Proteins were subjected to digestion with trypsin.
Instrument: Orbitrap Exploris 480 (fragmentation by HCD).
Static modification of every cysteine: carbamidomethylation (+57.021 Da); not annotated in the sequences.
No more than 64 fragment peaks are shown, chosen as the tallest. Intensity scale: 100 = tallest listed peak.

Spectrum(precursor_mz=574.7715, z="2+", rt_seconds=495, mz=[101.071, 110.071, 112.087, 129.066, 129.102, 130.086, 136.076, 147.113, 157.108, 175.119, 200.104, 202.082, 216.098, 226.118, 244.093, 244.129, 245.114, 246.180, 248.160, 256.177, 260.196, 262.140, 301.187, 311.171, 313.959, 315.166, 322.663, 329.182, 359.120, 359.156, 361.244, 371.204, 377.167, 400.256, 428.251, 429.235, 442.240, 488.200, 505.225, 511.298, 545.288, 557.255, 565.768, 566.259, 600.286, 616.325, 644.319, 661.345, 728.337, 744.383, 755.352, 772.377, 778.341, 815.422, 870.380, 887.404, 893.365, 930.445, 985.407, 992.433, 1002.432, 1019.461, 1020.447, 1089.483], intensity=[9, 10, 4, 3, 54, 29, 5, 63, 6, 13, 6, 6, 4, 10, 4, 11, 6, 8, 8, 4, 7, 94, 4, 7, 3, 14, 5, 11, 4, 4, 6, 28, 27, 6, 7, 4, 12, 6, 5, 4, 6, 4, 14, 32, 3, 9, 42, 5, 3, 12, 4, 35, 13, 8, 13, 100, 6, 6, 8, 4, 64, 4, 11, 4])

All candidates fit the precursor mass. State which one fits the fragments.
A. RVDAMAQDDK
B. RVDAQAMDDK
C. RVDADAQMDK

A, namely RVDAMAQDDK.

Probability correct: 99%
Peak labels: {"101.07": "imm Q", "112.09": "imm R-17", "129.10": "y1-18", "130.09": "y1-17", "147.11": "y1", "200.10": "int(AQ)", "216.10": "int(QD-28)", "244.09": "int(QD)", "244.13": "y2-18", "245.11": "y2-17", "256.18": "b2", "262.14": "y2", "322.66": "b6^2+", "359.12": "int(QDD)", "359.16": "y3-18", "371.20": "b3", "377.17": "y3", "442.24": "b4", "488.20": "y4-17", "505.23": "y4", "565.77": "precursor-18^2+", "566.26": "precursor-17^2+", "616.33": "a6", "644.32": "b6", "744.38": "a7", "755.35": "b7-17", "772.38": "b7", "778.34": "y7", "870.38": "b8-17", "887.40": "b8", "893.37": "y8", "985.41": "b9-17", "992.43": "y9", "1002.43": "b9"}